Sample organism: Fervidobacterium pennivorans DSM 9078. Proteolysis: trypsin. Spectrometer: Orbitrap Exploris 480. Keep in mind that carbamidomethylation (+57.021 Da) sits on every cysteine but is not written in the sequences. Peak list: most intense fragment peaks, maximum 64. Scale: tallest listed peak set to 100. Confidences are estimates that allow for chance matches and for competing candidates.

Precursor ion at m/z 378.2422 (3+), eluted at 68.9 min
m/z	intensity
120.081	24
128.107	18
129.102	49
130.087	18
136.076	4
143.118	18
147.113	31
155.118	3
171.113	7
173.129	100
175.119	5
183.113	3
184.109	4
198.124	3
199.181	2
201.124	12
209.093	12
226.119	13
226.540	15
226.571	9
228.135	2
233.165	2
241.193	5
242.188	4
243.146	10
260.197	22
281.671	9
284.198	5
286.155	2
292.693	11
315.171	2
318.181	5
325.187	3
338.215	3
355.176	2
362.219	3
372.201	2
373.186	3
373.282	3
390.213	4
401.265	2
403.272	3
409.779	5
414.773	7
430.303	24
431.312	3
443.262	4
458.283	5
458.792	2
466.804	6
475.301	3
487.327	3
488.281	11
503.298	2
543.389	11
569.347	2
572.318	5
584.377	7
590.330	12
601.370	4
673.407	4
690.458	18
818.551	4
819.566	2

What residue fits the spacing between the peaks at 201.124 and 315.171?
The residue matching the gap of 114.047 is asparagine (N), residue mass 114.043.

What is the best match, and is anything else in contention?
* SLNKFLGLLK 99%

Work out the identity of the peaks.
imm. F at 120.081; y1-H2O at 129.102; y1-NH3 at 130.087; int. LG-CO at 143.118; y1 at 147.113; int. LG at 171.113; a2 at 173.129; b2-H2O at 183.113; b2 at 201.124; int. LN at 228.135; y2-H2O at 242.188; int. NK at 243.146; y2 at 260.197; int. LGL at 284.198; b3 at 315.171; int. FLG at 318.181; y3 at 373.282; int. NKF at 390.213; y7-NH3^2+ at 401.265; y7^2+ at 409.779; y4 at 430.303; b4 at 443.262; y8-NH3^2+ at 458.283; y8^2+ at 466.804; int. LNKF at 503.298; y5 at 543.389; b5-H2O at 572.318; b5 at 590.330; y6 at 690.458; y7 at 818.551